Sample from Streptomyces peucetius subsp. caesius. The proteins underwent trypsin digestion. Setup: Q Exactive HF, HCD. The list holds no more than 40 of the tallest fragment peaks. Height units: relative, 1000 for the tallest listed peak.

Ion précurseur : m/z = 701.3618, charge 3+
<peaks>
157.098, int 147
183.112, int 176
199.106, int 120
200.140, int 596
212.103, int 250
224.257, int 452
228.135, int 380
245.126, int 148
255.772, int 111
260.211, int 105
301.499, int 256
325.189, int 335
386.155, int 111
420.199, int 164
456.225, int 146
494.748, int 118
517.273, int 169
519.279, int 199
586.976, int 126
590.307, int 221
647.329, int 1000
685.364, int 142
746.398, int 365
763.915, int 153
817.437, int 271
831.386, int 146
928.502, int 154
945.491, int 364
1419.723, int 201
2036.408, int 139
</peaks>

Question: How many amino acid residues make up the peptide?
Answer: Length: 20 residues.

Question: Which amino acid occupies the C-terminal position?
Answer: That is arginine (R).

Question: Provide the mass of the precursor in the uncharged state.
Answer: 2101.064 Da, where the mass equals 3 times (m/z − 1.00728).

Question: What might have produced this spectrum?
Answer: NLPNLMPFMVGAAVGAVMNR [99%]

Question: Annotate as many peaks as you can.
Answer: 647.329 [y6], 200.140 [a2], 228.135 [b2], 746.398 [y7], 945.491 [y10], 325.189 [b3], 817.437 [y8], 212.103 [int PN], 590.307 [y5], 1419.723 [y14], 519.279 [y4], 420.199 [y3], 245.126 [int PF], 157.098 [int VG], 456.225 [int PNLM]

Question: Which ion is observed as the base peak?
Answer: m/z 647.329 = y6; the last 6 residues (GAVMNR), charge 1+.

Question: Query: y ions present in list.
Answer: y3, y4, y5, y6, y7, y8, y10 and y14.

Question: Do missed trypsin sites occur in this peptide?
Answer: None were missed.

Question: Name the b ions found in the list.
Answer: b2 and b3.